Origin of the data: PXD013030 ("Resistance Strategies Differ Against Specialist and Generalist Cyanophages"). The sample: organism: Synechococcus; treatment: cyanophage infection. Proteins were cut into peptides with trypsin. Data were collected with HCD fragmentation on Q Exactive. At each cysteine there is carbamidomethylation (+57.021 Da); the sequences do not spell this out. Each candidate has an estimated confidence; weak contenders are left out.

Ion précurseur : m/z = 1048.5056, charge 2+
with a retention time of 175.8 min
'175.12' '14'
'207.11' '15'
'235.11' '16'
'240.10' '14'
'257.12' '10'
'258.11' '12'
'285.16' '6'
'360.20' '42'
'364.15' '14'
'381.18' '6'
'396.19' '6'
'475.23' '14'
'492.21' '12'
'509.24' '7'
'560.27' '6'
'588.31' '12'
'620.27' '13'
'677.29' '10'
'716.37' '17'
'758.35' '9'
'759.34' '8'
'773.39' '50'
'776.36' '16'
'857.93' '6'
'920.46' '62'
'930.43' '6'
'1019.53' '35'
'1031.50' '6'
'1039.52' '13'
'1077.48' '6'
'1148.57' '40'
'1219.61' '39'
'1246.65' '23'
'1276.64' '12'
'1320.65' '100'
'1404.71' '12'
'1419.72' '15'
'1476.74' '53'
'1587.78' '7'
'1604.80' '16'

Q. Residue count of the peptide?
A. It contains 20 residues.

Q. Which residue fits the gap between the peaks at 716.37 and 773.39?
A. With a residue mass of 57.02, glycine (G) matches the gap of 57.02.

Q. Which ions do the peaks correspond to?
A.
mz,ion
175.12,y1 +R
360.20,y3 +GQ
475.23,y4 +D
588.31,y5 +L
716.37,y7 +GA
773.39,y8 +G
920.46,y9 +F
1019.53,y10 +V
1148.57,y11 +E
1219.61,y12 +A
1320.65,y13 +T
1419.72,y14 +V
1476.74,y15 +G
1604.80,y16 +Q
235.11,b2 +SF
364.15,b3 +E
492.21,b4 +Q
620.27,b5 +Q
677.29,b6 +G
776.36,b7 +V
1077.48,b10 +TAE
1587.78,y16-NH3
857.93,y17-H2O 2+
758.35,b7-H2O
759.34,b7-NH3
930.43,b9-H2O
207.11,a2
240.10,int EQ-H2O
257.12,int QQ
258.11,int EQ
285.16,int QGV

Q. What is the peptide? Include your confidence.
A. SFEQQGVTAEVFGGALDGQR, secure, 99%